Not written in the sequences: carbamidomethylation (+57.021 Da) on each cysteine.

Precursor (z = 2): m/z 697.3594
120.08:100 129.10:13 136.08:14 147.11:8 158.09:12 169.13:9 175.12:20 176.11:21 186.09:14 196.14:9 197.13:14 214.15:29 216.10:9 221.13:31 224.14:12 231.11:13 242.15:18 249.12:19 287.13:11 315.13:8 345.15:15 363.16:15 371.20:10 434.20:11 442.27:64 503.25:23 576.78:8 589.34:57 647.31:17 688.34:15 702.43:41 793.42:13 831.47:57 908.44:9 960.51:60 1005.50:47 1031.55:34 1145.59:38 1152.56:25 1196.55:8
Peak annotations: 175.12 (y1), 442.27 (y4), 589.34 (y5), 702.43 (y6), 831.47 (y7), 960.51 (y8), 1031.55 (y9), 1145.59 (y10), 249.12 (b2), 363.16 (b3), 434.20 (b4), 158.09 (y1-NH3), 231.11 (b2-H2O), 345.15 (b3-H2O), 221.13 (a2), 688.34 (precursor-H2O++), 169.13 (PV-CO internal), 186.09 (NA internal), 197.13 (PV internal), 216.10 (TN internal), 287.13 (TNA internal), 315.13 (NAE internal), 120.08 (immonium F)
Best candidate: FTNAEELFPVAR
Posterior probability: 99%
Elemental formula: C64H96N16O19
Precursor error: +0.3 ppm
Backbone bonds with an ion: 8 of 11
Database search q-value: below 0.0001
Order not shown by the fragments: F1-T2, P9-A11

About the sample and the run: Origin (species): Marchantia polymorpha. Sample details: run type: fraction series; material: thallus with rhizoids; pooled conditions: Tak-1, Tak-2, Mpfer-1, Mpmri-1; extract: strong cation exchange fractionation; fraction: SCX fraction 8. The proteins had been digested by trypsin. Run on Q Exactive Plus, fragmented with HCD.